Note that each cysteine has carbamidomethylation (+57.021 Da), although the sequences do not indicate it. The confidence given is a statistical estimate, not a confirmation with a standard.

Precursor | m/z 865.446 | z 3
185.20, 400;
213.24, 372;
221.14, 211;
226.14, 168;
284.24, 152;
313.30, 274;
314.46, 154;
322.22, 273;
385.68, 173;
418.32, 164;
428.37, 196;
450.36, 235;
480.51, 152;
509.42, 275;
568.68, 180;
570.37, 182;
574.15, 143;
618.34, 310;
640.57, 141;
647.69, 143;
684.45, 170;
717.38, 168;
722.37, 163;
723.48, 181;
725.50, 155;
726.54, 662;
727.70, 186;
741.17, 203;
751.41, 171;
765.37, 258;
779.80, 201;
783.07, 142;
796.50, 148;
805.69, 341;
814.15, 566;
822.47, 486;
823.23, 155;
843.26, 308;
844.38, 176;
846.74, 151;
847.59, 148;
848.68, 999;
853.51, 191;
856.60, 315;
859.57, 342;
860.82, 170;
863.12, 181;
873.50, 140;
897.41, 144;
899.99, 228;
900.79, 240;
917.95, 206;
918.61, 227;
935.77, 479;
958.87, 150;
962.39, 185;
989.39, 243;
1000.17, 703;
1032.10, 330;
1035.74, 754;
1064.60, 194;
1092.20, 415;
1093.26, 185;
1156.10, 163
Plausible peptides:
1. VLAQLAEAGDPTNDATKPWPESRK | 99%
Calculated mass: 2593.3136 Da; Explained intensity: 39%; Bond coverage: 11 of 23; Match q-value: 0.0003
Fragment annotation:
y7 2+ 450.36
y14 2+ 814.15
y16 2+ 899.99
y17 2+ 935.77
y18 2+ 1000.17
y19 2+ 1035.74
y20 2+ 1092.20
y21 2+ 1156.10
b2 213.24
b3 284.24
b7 725.50
b8 796.50
b9 853.51
b17 2+ 848.68
b18 2+ 897.41
a2 185.20
prec-H2O 3+ 859.57

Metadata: Taxonomy: Methylorubrum extorquens PA1. Sample details: strain: PA1; material: bacterial cells. Proteins were digested with trypsin. Setup: Orbitrap Fusion, HCD. Expect fragment mass errors of up to 0.5 m/z.